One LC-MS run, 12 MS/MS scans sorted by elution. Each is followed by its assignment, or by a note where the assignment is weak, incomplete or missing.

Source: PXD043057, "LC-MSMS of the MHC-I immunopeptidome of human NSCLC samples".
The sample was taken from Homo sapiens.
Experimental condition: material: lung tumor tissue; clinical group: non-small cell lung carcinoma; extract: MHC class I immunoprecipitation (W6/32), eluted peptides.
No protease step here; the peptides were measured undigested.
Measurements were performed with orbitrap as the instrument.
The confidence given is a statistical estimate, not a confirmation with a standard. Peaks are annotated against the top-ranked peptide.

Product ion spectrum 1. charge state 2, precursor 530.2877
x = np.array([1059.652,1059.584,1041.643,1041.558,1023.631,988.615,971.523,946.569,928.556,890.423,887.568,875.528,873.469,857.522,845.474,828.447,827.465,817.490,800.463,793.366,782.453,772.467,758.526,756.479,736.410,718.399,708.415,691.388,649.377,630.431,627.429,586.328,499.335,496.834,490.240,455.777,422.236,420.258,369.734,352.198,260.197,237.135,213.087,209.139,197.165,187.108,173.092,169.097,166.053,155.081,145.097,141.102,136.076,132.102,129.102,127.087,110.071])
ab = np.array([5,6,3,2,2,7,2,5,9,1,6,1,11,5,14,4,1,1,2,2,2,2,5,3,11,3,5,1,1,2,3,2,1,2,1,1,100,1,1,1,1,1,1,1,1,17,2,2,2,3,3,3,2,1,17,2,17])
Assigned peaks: imm H = 110.07; y2-H2O = 169.10; y2 = 187.11; b2-NH3 = 237.14; b6 = 649.38; a7 = 708.42; b7-H2O = 718.40; b7 = 736.41; a8 = 845.47; b8 = 873.47
Proposed sequence: RPQLPGSHPA
Assignment confidence: 0.90
Alternative assignments: none in contention
Intensity explained: 26%
Backbone bonds with an ion: 3 of 9
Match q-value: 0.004
Source protein: Tyrosine-protein kinase SYK (SYK, P43405)
Taxon: Homo sapiens
Likely co-fragmented peptide: ATEKRLTKL (2+), giving y1 = 132.10; b2 = 173.09; y2 = 260.20; b5 = 586.33; y5 = 630.43; y6 = 758.53; b7 = 800.46; y7 = 887.57; b8 = 928.56; y8 = 988.62

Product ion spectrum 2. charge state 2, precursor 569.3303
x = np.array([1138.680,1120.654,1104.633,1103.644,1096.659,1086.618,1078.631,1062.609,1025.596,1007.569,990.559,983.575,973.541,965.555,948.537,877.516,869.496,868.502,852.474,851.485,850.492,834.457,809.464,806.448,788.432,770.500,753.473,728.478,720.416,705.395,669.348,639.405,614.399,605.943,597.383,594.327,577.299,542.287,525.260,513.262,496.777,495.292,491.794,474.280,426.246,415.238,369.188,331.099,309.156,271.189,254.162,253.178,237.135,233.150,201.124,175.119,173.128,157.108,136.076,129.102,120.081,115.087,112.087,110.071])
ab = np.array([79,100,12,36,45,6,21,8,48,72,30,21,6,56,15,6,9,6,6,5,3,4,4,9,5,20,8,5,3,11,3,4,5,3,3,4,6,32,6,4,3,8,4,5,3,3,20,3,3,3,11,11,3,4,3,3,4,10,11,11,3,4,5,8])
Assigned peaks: imm H = 110.07; imm R-NH3 = 112.09; y2 = 233.15; b2-NH3 = 237.14; b2 = 254.16; b4 = 577.30; b5 = 705.40; b6-H2O = 788.43; b6 = 806.45
Proposed sequence: RPWHKTVTI
Assignment confidence: 0.90
Alternative assignments: none in contention
Intensity explained: 7%
Backbone bonds with an ion: 5 of 8
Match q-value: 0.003
Source protein: Diablo IAP-binding mitochondrial protein (DIABLO, Q9NR28)
Taxon: Homo sapiens
Likely co-fragmented peptide: RPDRLVNRL (2+), giving b3 = 369.19; y5 = 614.40; y6 = 770.50; b7 = 851.49

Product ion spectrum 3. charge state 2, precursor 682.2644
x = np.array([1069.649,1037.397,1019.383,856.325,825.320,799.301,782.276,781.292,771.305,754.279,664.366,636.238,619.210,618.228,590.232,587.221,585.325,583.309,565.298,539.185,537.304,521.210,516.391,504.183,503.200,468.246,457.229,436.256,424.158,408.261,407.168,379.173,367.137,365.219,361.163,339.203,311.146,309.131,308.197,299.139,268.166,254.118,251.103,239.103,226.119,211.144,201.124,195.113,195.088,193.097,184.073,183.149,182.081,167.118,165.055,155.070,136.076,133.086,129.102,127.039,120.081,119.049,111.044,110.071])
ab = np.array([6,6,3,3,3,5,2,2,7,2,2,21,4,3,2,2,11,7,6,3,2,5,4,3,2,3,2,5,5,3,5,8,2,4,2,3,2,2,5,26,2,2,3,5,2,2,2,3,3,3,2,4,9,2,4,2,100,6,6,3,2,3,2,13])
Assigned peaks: imm H = 110.07; imm Y = 136.08; y1 = 182.08; GH internal = 195.09; y2 = 239.10; a2 = 299.14; GHN internal = 309.13; HND internal = 367.14; PDGH internal = 407.17; DGHN internal = 424.16; b4-H2O = 521.21; PDGHND internal = 636.24; y7 = 825.32; y9-H2O = 1019.38; y9 = 1037.40
Proposed sequence: YYPDGHNDYGY
Assignment confidence: 0.60
Alternative assignments: none in contention

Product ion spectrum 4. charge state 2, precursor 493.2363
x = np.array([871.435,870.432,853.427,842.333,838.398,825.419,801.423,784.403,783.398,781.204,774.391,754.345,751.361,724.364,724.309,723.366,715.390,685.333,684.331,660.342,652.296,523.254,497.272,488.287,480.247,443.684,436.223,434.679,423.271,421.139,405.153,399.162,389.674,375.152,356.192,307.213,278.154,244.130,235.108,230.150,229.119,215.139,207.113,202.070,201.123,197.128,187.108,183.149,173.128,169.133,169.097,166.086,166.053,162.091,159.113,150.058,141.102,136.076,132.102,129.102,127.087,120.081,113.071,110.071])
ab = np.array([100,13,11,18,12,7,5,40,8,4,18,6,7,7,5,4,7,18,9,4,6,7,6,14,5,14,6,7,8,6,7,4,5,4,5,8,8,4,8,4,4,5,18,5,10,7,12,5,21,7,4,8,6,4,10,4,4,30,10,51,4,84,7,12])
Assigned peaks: imm F = 120.08; y1 = 150.06; a2 = 207.11; b2 = 235.11; y2 = 278.15; ESGT internal = 375.15; y4 = 436.22; y5 = 523.25; y6 = 652.30; y7 = 751.36; y8 = 838.40
Proposed sequence: FSVESGTKM
Assignment confidence: 0.99
Alternative assignments: none in contention
Intensity explained: 21%
Backbone bonds with an ion: 7 of 8
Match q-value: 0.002
Source protein: Zinc finger protein 638 (ZNF638, Q14966)
Taxon: Homo sapiens

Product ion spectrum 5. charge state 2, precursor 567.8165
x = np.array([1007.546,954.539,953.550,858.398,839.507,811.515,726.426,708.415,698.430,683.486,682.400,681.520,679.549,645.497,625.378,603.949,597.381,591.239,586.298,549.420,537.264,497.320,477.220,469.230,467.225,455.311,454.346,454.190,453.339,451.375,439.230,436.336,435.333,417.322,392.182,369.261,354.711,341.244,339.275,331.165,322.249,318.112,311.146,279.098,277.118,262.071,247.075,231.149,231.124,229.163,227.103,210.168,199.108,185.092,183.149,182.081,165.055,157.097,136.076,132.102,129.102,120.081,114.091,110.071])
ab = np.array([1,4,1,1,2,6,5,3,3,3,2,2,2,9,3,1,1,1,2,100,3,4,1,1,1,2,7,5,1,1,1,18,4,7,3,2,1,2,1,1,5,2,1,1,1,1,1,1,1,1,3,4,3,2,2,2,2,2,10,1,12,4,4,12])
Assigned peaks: imm Y = 136.08; y1 = 182.08; y2-NH3 = 279.10; b6-H2O 2+ = 354.71; b3 = 369.26; y3-NH3 = 392.18; b4 = 497.32; a5 = 597.38; b5 = 625.38; a6 = 698.43; b6-H2O = 708.42; b6 = 726.43; a7 = 811.52; b7 = 839.51; b8 = 953.55
Proposed sequence: RVLQQTLNY
Assignment confidence: 0.90
Alternative assignments: none in contention
Intensity explained: 16%
Backbone bonds with an ion: 6 of 8
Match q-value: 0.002
Source protein: Importin-7 (IPO7, O95373)
Taxon: Homo sapiens

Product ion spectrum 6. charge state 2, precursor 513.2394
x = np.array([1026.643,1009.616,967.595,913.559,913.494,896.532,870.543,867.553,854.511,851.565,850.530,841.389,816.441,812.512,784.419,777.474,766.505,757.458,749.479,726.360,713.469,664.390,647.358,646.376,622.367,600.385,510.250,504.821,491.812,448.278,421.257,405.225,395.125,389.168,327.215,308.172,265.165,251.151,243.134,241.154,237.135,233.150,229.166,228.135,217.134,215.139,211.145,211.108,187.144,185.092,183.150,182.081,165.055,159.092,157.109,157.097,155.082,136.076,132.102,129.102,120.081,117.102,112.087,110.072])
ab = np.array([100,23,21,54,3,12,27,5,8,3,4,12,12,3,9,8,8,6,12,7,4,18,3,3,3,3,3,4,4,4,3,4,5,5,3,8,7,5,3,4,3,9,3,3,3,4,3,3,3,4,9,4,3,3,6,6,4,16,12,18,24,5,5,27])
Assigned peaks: imm R-NH3 = 112.09; imm F = 120.08; y1 = 132.10; a2 = 157.10; b2 = 185.09; y2-H2O = 215.14; y2 = 233.15; y6 = 726.36; y7 = 841.39
Proposed sequence: SPDSFRCTL
Assignment confidence: 0.90
Alternative assignments: none in contention
Intensity explained: 14%
Backbone bonds with an ion: 4 of 8
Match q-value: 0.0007
Source protein: Protein transport protein Sec24B (SEC24B, O95487)
Taxon: Homo sapiens

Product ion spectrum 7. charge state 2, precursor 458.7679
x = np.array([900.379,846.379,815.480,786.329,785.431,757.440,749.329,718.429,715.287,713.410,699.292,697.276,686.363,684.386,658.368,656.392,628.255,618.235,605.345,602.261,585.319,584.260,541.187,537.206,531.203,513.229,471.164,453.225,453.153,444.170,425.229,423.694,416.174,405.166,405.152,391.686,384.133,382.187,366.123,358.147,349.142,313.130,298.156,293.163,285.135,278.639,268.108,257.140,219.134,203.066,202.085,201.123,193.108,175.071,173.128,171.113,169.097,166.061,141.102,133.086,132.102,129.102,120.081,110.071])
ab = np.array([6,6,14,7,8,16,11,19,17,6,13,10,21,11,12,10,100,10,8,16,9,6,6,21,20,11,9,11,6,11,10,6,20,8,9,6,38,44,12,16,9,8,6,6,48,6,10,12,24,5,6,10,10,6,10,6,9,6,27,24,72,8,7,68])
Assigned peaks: y1 = 132.10; a2 = 171.11; y5 = 605.35; a6 = 658.37; b6 = 686.36; y6 = 718.43; a7 = 757.44; b7 = 785.43; y7 = 815.48
Proposed sequence: TPIRMSVL
Assignment confidence: 0.90
Alternative assignments: none in contention
Intensity explained: 18%
Backbone bonds with an ion: 5 of 7
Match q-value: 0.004
Source protein: Armadillo repeat-containing protein 8 (ARMC8, Q8IUR7)
Taxon: Homo sapiens

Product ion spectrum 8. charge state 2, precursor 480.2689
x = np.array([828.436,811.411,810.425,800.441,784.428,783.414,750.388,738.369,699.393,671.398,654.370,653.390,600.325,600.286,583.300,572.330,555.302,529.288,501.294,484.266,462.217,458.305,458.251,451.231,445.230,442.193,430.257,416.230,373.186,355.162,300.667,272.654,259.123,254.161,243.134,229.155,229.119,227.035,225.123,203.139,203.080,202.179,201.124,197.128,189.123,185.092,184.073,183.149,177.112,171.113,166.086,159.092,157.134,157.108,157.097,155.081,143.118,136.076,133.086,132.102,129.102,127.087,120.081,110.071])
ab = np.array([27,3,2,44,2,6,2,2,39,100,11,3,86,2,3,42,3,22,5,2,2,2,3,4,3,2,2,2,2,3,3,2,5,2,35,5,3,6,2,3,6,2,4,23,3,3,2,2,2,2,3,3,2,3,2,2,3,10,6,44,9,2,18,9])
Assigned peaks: imm F = 120.08; PG-CO internal = 127.09; y1 = 132.10; AV-CO internal = 143.12; PG internal = 155.08; AV internal = 171.11; VE-CO internal = 201.12; VE internal = 229.12; y2-H2O = 243.13; b2 = 254.16; b6 2+ = 300.67; PGFA internal = 373.19; a4 = 430.26; b4 = 458.25; a5 = 501.29; b5 = 529.29; a6 = 572.33; b6-NH3 = 583.30; b6 = 600.33; a7 = 671.40; b7 = 699.39; a8 = 800.44; b8-H2O = 810.43; b8-NH3 = 811.41; b8 = 828.44
Proposed sequence: RPGFAAVEL
Assignment confidence: 0.99
Alternative assignments: none in contention
Intensity explained: 76%
Backbone bonds with an ion: 6 of 8
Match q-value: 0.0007
Source protein: Tyrosine-protein kinase SYK (SYK, P43405)
Taxon: Homo sapiens

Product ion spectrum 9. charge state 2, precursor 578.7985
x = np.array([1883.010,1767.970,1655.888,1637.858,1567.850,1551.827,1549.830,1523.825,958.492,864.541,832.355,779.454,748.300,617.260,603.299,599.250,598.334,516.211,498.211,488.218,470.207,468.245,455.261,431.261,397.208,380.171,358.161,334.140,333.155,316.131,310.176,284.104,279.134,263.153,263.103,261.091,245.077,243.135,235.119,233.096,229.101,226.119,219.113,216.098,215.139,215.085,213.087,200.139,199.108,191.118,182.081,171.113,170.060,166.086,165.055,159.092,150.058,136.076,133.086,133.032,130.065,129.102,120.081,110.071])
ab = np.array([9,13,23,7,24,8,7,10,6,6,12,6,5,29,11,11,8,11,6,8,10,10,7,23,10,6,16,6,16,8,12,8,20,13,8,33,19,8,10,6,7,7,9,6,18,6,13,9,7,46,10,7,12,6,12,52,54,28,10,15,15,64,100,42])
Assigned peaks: imm F = 120.08; imm Y = 136.08; y1 = 182.08; a2 = 191.12; b2 = 219.11; y2 = 310.18; b3-H2O = 316.13; b3 = 334.14; DEL internal = 358.16; y3 = 397.21; y4 = 468.25; b9-NH3 = 958.49
Proposed sequence: AFDELLASKY
Assignment confidence: 0.99
Alternative assignments: none in contention
Intensity explained: 26%
Backbone bonds with an ion: 6 of 9
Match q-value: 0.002
Source protein: Regulator of G-protein signaling 2 (RGS2, P41220)
Taxon: Homo sapiens

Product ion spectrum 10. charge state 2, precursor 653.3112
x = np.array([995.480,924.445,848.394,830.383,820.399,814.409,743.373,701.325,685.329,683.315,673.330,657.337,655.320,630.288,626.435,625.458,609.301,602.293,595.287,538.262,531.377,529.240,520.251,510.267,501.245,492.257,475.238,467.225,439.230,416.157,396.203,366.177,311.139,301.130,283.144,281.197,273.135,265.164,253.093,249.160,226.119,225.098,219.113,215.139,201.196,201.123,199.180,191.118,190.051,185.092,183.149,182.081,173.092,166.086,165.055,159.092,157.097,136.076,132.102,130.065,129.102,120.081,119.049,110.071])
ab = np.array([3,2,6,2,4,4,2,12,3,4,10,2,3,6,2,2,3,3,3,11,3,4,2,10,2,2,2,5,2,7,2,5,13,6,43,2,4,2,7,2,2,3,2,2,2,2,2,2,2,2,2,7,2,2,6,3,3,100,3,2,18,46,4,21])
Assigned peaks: imm H = 110.07; imm F = 120.08; imm Y = 136.08; AT internal = 173.09; y1 = 182.08; FA-CO internal = 191.12; TL internal = 215.14; FA internal = 219.11; DH-CO internal = 225.10; DH internal = 253.09; HY-CO internal = 273.14; a2 = 283.14; HY internal = 301.13; b2 = 311.14; LDH internal = 366.18; DHY internal = 416.16; TLDH internal = 467.23; LDHY internal = 529.24; y4 = 595.29; a7 = 820.40; b7-H2O = 830.38; b7 = 848.39; y7 = 924.45; y8 = 995.48
Proposed sequence: YFATLDHYLY
Assignment confidence: 0.99
Alternative assignments: none in contention
Intensity explained: 66%
Backbone bonds with an ion: 5 of 9
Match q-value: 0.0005
Source protein: Laminin subunit beta-1 (LAMB1, P07942)
Taxon: Homo sapiens

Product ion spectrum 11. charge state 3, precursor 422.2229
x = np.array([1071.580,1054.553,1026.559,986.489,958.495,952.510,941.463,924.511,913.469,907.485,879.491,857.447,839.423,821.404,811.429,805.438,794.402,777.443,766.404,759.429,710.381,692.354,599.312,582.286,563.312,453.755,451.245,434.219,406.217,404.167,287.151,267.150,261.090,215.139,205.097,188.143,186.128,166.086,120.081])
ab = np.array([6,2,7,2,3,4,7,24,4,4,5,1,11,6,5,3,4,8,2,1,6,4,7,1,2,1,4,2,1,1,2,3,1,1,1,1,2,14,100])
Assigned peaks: imm F = 120.08; y1 = 166.09; a2 = 267.15; b3-NH3 = 434.22; b3 = 451.25; FRMK internal = 563.31; b4 = 582.29; b5 = 710.38; a6 = 811.43; b6 = 839.42; a7 = 924.51; b7 = 952.51
Proposed sequence: FFRMKELFF
Assignment confidence: 0.99
Alternative assignments: none in contention
Intensity explained: 67%
Backbone bonds with an ion: 6 of 8
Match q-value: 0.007
Source protein: CCR4-NOT transcription complex subunit 8 (CNOT8, Q9UFF9)
Taxon: Homo sapiens

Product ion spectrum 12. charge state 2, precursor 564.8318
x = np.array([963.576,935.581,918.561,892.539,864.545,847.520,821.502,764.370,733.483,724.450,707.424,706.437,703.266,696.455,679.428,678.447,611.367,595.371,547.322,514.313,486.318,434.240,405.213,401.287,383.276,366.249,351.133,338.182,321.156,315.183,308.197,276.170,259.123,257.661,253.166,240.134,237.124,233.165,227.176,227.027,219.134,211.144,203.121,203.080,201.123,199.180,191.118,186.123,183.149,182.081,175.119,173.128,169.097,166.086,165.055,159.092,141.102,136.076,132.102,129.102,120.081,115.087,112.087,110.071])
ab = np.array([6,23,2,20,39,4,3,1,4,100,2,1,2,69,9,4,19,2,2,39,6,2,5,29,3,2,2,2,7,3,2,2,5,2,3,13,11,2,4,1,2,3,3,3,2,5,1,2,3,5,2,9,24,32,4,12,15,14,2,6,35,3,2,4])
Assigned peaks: imm R-NH3 = 112.09; imm F = 120.08; PA-CO internal = 141.10; y1 = 166.09; PA internal = 169.10; PL-CO internal = 183.15; PL internal = 211.14; y2 = 237.12; PAA internal = 240.13; PLP internal = 308.20; y4 = 405.21; a4 = 486.32; b4 = 514.31; b5 = 611.37; a6 = 696.46; b6-H2O = 706.44; b6-NH3 = 707.42; b6 = 724.45; b7 = 821.50; a8 = 864.55; b8 = 892.54; a9 = 935.58; b9 = 963.58
Proposed sequence: RPLFPLPAAF
Assignment confidence: 0.99
Alternative assignments: none in contention
Intensity explained: 73%
Backbone bonds with an ion: 6 of 9
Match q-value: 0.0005
Source protein: NFU1 iron-sulfur cluster scaffold homolog, mitochondrial (NFU1, Q9UMS0)
Taxon: Homo sapiens